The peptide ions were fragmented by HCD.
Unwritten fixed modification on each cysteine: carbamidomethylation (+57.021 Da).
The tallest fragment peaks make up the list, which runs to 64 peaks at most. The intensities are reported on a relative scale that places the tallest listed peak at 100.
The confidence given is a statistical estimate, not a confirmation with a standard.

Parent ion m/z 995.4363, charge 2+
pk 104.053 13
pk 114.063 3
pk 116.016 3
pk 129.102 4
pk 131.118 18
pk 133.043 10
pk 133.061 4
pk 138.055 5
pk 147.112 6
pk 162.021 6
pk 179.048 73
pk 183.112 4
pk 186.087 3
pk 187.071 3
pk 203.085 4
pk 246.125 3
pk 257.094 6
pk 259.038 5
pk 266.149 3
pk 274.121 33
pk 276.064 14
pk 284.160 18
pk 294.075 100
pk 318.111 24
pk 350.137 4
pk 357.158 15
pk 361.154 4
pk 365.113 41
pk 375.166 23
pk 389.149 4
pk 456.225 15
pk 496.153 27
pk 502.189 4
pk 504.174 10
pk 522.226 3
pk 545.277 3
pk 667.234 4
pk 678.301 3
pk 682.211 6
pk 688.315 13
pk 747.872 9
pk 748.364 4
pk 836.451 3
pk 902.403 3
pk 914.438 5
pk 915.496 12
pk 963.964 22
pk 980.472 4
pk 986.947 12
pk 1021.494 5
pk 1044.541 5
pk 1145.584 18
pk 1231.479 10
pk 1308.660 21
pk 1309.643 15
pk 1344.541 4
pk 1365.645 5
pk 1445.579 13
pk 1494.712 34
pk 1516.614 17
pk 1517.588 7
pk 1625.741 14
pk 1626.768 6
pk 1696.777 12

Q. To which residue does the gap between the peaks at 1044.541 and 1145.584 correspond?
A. Observed 101.043, residue mass 101.048, matched to threonine (T).

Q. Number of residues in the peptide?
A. It contains 17 residues.

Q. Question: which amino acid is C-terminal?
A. Cysteine (C)

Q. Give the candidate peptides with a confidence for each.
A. LCTVATLRETYGEMADC - very strong

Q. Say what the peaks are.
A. imm(M) at 104.05, imm(C(cam)) at 133.04, y1 at 179.05, int GE at 187.07, a2 at 246.13, b2 at 274.12, y2-H2O at 276.06, y2 at 294.08, int GEM at 318.11, b3-H2O at 357.16, y3 at 365.11, b3 at 375.17, b4-H2O at 456.23, y4 at 496.15, b5 at 545.28, y6 at 682.21, b13++ at 747.87, b8 at 915.50, b9 at 1044.54, b10 at 1145.58, y10 at 1231.48, b11 at 1308.66, y11 at 1344.54, b12 at 1365.65, y12 at 1445.58, b13 at 1494.71, y13 at 1516.61, b14 at 1625.74, b15 at 1696.78